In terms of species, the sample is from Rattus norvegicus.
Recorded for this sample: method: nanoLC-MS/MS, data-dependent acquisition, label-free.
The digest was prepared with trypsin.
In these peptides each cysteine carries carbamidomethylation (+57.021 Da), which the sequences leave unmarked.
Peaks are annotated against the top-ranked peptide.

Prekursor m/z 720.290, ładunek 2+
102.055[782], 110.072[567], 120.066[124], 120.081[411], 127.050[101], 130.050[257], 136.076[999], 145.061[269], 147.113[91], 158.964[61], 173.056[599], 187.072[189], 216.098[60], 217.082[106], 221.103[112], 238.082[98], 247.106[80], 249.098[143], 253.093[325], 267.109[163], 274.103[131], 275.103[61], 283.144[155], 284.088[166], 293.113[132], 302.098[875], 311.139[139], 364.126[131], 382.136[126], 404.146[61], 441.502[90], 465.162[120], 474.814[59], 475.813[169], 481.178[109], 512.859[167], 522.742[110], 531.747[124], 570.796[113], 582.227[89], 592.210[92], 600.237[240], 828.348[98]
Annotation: y1 (120.066), y6 (600.237), y8 (828.348), b2 (173.056), b3 (302.098), b4 (465.162), y1-H2O (102.055), y2-H2O (216.098), y2-NH3 (217.082), y6-H2O (582.227), b3-H2O (284.088), a2 (145.061), a3 (274.103), int GE (187.072), int EH-H2O (249.098), int HD (253.093), int EH (267.109), int EY-H2O (275.103), int YF-CO (283.144), int EY (293.113), int YF (311.139), int EHD-H2O (364.126), int EHD (382.136), imm. H (110.072), imm. F (120.081), imm. Y (136.076)
Top hit: DGEYFVEHDGGNT [99%]
Modifications: none
Chemical formula: C61H82N16O25
Monoisotopic mass: 1438.5637 Da
Cleavages seen: 6 of 12
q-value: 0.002
Neutral mass: 1438.565 Da
Peptide ends: one end was not made by the enzyme
Stretches of unproven order: D1-G2, V6-E7, H8-N12